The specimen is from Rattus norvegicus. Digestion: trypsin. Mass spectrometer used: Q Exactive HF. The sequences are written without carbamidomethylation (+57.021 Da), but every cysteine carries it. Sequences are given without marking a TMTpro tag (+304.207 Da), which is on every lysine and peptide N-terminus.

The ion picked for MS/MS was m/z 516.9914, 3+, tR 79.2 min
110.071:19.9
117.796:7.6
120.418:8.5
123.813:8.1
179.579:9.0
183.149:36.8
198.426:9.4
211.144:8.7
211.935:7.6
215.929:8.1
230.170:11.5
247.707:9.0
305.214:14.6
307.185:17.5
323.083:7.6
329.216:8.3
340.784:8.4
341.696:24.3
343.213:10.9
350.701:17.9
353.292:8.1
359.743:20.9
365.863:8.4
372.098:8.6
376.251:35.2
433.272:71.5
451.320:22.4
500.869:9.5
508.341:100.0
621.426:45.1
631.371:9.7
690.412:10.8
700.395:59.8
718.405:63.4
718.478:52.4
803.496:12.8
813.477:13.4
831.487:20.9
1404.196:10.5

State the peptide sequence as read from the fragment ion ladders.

Taking the precursor at m/z 516.9914 with its charge of 3+, we get a neutral mass of 1547.952 Da.

y fragments, read from the C-terminus, starting with one water and one proton (19.018):
y1 451.320: +432.302 = K(+304.21)
y2 508.341: +57.021 = G
y3 621.426: +113.085 = L/I
y4 718.478: +97.052 = P
MH+ exceeds the last y ion by 830.48, corresponding to residues not identified by this step

b series read N-terminus first; origin at a proton (1.007):
b1 376.251: +375.244 = A with the terminal +304.21
b2 433.272: +57.021 = G
b4 631.371: +198.099 = a gap, perhaps P + T
b5 718.405: +87.034 = S
b6 831.487: +113.082 = L/I

So far the sequence reads AG[198.099 Da]SLPLGK, with masses in place of the unread parts. L stands for leucine or isoleucine, which have the same mass.

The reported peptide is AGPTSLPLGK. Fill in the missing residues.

198.099: PT, 198.100 by calculation
Calculated mass 1547.953 Da; observed 1547.952 Da.

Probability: 99%
Fragment ions: 451.320 -> y1 +K, 508.341 -> y2 +G, 621.426 -> y3 +L, 718.478 -> y4 +P, 359.743 -> y4++, 376.251 -> b1 +A, 433.272 -> b2 +G, 631.371 -> b4 +PT, 718.405 -> b5 +S, 831.487 -> b6 +L, 700.395 -> b5-H2O, 813.477 -> b6-H2O, 690.412 -> a5, 803.496 -> a6, 183.149 -> internal LP-CO, 211.144 -> internal LP, 305.214 -> intact tag